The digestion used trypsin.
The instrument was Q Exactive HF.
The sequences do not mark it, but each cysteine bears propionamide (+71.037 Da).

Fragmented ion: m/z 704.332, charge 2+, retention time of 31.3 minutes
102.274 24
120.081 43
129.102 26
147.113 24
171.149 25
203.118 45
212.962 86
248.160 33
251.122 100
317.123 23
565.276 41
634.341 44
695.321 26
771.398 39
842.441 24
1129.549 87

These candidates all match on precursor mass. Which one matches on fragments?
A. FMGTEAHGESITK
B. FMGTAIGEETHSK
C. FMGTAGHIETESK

A

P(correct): 99%
Fragment ions: 120.08 = imm F; 129.10 = y1-H2O; 147.11 = y1; 248.16 = y2; 251.12 = a2; 565.28 = y11 2+; 634.34 = y6; 695.32 = parent-H2O 2+; 771.40 = y7; 842.44 = y8; 1129.55 = y11